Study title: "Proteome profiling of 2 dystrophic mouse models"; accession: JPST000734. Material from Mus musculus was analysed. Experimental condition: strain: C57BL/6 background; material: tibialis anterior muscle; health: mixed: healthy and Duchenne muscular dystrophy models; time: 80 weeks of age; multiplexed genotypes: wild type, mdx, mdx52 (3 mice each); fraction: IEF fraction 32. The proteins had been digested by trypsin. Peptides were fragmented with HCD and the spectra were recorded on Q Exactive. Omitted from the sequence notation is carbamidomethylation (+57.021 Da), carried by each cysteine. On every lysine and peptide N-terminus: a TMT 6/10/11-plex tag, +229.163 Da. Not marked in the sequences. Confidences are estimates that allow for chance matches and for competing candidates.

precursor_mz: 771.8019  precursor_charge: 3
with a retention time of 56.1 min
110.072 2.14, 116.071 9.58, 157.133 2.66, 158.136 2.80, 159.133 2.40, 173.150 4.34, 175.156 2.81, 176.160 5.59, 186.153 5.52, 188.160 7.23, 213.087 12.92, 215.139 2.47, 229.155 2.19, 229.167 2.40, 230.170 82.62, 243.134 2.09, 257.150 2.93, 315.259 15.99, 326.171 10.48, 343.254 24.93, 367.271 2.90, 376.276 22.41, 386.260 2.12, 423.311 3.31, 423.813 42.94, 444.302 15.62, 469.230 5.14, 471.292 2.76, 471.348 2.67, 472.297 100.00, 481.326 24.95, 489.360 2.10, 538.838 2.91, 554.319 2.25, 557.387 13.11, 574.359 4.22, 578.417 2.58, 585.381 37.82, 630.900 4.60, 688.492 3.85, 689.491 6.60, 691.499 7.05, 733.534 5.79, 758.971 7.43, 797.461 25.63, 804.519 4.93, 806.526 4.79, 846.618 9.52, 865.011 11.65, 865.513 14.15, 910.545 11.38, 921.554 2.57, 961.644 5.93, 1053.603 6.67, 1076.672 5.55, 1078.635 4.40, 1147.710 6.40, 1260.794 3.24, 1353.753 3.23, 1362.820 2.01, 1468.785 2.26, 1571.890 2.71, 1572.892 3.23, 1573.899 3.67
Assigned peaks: 472.297 -> b2, 230.170 -> cleaved tag, 423.813 -> y3++, 585.381 -> b3, 797.461 -> b5, 481.326 -> y4++, 343.254 -> b1, 376.276 -> y1, 315.259 -> a1, 444.302 -> a2, 865.513 -> y11++ 13C, 557.387 -> a3, 213.087 -> int. PD, 865.011 -> y11++, 910.545 -> b6, 326.171 -> int. IPD, 846.618 -> y3, 758.971 -> y9++, 1053.603 -> b7, 1147.710 -> y6, 961.644 -> y4, 733.534 -> y2, 1076.672 -> y5, 469.230 -> int. PDLE(+14.02), 630.900 -> y7++, 574.359 -> y6++, 1260.794 -> y7, 257.150 -> int. LE(+14.02), 538.838 -> y5++, 367.271 -> y2++, 471.348 -> int. LK, 921.554 -> y12++, 215.139 -> int. EI-CO, 229.155 -> int. LE(+14.02)-CO, 243.134 -> int. EI
Sequences that fit:
- LEIPDLE(+14.02)LADDLKK, 90%
Modifications: methylation on E7 | Formula: C97[13C]12H184N19[15N]3O31 | Precursor mass error: +1.2 ppm | From protein: Titin (Ttn, A2ASS6) | Order taken from the database: P4-D5